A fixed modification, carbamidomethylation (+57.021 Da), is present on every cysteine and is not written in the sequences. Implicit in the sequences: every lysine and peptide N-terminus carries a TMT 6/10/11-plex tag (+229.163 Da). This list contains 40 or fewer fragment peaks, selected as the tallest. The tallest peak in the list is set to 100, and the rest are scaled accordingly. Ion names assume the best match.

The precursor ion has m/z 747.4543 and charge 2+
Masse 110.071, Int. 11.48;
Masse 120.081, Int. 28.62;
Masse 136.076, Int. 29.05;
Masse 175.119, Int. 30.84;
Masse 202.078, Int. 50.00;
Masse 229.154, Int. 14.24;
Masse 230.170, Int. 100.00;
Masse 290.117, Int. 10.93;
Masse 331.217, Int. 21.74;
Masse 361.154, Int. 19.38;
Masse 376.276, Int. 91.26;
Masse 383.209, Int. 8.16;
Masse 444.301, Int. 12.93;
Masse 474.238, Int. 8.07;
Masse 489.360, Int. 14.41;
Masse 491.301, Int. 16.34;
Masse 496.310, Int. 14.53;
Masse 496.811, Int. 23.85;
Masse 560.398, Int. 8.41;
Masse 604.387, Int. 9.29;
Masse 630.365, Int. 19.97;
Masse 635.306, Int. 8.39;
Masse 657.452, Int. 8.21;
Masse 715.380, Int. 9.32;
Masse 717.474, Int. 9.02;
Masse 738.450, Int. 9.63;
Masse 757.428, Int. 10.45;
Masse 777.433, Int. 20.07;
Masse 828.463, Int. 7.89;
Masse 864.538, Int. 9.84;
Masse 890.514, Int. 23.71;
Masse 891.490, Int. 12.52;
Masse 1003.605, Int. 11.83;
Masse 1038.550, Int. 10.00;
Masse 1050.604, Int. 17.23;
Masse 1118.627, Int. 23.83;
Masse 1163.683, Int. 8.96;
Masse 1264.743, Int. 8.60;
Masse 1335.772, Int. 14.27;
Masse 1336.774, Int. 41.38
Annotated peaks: y1 +K = 376.28, y2 +D = 491.30, y3 +I = 604.39, y4 +L = 717.47, y5 +F = 864.54, y7 +GE = 1050.60, y8 +L = 1163.68, b1 +T = 331.22, b2 +L = 444.30, b4 +GE = 630.37, b5 +F = 777.43, b6 +L = 890.51, b7 +I = 1003.61, b8 +D = 1118.63, precursor-H2O++ = 738.45, immonium F = 120.08, tag ion = 230.17
Leading candidate: TLGEFLIDK
Estimated confidence: moderate
Alternatives: TLGEFIIDK, very low
Precursor neutral mass: 1492.894 Da

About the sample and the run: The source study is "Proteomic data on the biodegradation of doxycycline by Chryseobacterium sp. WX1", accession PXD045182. The sample was taken from Chryseobacterium sp. P567. Conditions of this sample: strain: WX1; material: cells; time: 24 h; medium: doxycycline degradation medium. Digested with trypsin. Fragment spectra were generated by HCD and measured on Orbitrap Exploris 480.